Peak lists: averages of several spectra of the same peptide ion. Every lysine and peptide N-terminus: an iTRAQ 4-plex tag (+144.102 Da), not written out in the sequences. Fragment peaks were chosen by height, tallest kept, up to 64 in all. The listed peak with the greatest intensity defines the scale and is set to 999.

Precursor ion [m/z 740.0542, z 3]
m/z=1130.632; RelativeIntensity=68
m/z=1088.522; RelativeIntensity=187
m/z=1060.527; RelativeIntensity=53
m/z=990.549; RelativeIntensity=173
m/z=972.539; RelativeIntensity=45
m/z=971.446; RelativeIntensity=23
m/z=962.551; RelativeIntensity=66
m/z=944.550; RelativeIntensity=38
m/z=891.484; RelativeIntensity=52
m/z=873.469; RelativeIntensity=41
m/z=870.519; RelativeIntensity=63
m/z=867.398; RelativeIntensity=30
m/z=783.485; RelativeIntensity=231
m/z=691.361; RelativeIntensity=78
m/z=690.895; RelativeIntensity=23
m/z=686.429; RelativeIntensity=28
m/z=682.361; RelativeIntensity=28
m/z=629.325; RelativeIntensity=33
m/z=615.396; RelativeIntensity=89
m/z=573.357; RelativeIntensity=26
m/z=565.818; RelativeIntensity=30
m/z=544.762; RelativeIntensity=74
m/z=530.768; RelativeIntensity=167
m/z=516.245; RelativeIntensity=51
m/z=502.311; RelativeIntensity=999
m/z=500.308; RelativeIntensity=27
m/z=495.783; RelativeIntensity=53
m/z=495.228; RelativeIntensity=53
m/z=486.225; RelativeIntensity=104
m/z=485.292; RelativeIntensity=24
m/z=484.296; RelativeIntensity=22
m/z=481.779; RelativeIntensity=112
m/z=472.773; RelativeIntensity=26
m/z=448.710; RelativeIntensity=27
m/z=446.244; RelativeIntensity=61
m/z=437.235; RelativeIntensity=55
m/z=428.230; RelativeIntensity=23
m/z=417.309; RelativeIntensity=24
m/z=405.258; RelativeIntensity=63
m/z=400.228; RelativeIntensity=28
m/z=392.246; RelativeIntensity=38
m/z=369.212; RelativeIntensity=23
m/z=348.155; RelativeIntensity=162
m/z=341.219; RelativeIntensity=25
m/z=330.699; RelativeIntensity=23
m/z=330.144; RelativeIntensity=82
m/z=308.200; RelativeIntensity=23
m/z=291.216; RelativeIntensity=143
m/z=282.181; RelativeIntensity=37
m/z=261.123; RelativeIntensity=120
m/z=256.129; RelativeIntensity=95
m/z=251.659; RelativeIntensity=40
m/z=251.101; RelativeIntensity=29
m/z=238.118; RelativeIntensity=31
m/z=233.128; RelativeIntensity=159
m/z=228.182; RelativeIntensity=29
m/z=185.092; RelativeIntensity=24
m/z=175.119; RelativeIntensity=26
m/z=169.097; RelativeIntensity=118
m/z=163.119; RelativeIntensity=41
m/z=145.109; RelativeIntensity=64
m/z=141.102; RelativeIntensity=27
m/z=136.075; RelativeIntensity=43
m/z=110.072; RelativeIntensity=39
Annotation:
- y1 +K, 291.216
- y2 +N, 405.258
- y3 +P, 502.311
- y3(2+), 251.659
- y4 +I, 615.396
- y4(2+), 308.200
- y5 +A, 686.429
- y6 +P, 783.485
- y6(2+), 392.246
- y7 +S, 870.519
- y9 +PY, 1130.632
- y9(2+), 565.818
- b1 +K, 417.309
- b7(2+), 495.228
- b8 +V, 1088.522
- b8(2+), 544.762
- y3-H2O, 484.296
- b3-H3PO4, 573.357
- b4-H3PO4(2+), 330.699
- b7-H3PO4, 891.484
- b7-H2O, 971.446
- b7-H3PO4(2+), 446.244
- b7-H2O(2+), 486.225
- b8-H3PO4, 990.549
- b8-H3PO4(2+), 495.783
- a8, 1060.527
- internal PA-CO, 141.102
- internal PA, 169.097
- internal SP, 185.092
- internal PY-CO, 233.128
- internal SPA-H2O, 238.118
- internal YS, 251.101
- internal SPA, 256.129
- internal PY, 261.123
- internal PAI, 282.181
- internal PYS-H2O, 330.144
- internal PYS, 348.155
- internal SPAI, 369.212
- internal PYSPA, 516.245
- internal PYSPAI, 629.325
- imm. Y, 136.075
- tag ion, 145.109
Call: KSS[+79.9663]SSSGVPYSPAIPNK
Estimated confidence: outside chance
Other possibilities: KSSS[+79.9663]SSGVPYSPAIPNK, outside chance; KS[+79.9663]SSSSGVPYSPAIPNK, outside chance; KSSSS[+79.9663]SGVPYSPAIPNK, outside chance
Too few site-determining ions to place the modification firmly.
Protein match: Exocyst complex component 7 (Exoc7, O35250) | Organism: Mus musculus

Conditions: Material from Mus musculus was analysed. Fragmented by HCD.